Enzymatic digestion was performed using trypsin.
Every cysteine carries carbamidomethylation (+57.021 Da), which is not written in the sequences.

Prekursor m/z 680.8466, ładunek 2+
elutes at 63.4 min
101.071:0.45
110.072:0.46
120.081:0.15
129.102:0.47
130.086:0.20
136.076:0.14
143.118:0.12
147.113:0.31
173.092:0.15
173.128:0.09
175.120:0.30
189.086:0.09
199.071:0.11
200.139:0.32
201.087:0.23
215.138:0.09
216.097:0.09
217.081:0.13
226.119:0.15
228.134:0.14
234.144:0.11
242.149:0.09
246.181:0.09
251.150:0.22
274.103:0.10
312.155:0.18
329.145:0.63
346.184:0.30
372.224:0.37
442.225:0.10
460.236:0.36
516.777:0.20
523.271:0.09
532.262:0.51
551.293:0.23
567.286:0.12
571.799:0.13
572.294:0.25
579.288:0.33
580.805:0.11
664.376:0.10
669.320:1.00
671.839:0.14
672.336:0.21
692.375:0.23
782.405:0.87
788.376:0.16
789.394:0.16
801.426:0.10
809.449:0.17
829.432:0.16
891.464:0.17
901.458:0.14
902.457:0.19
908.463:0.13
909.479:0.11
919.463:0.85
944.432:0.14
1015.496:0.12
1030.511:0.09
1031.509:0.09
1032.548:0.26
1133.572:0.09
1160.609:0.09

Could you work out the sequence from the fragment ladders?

A neutral mass of 1359.679 Da follows from the precursor at m/z 680.8466 with charge 2+.

With water plus a proton (19.018) as the starting point, the y ladder from the C-terminus reads:
y1 175.120: +156.102 = R
y3 346.184: +171.064 = a gap consistent with G + N
y4 532.262: +186.078 = W
y5 669.320: +137.058 = H
y6 782.405: +113.085 = L/I
y7 919.463: +137.058 = H
y8 1032.548: +113.085 = L/I
y9 1160.609: +128.061 = Q
MH+ - last y ion: 200.08 = a gap consistent with A + E

From a start of one proton (1.007), the b ions read from the N-terminal end:
b2 201.087: +200.080 = a gap consistent with A + E
b3 329.145: +128.058 = Q
b4 442.225: +113.080 = L/I
b5 579.288: +137.063 = H
b6 692.375: +113.087 = L/I
b7 829.432: +137.057 = H

These steps get as far as <200.080>QLHLHW<171.064>R, leaving the gaps open. L = Leu or Ile.

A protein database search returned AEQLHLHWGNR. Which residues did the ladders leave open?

AE weighs 200.080, for the gap of 200.080.
GN weighs 171.064, for the gap of 171.064.
Calculated mass 1359.680 Da; observed 1359.679 Da.

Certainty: firm
Peak labels: 175.120 [y1], 346.184 [y3], 532.262 [y4], 669.320 [y5], 782.405 [y6], 919.463 [y7], 460.236 [y7++], 1032.548 [y8], 516.777 [y8++], 1160.609 [y9], 580.805 [y9++], 201.087 [b2], 329.145 [b3], 442.225 [b4], 579.288 [b5], 692.375 [b6], 829.432 [b7], 572.294 [y9-NH3++], 173.092 [a2], 551.293 [a5], 664.376 [a6], 671.839 [precursor-H2O++], 672.336 [precursor-NH3++], 242.149 [int QL], 251.150 [int LH], 101.071 [Imm-Q], 110.072 [Imm-H]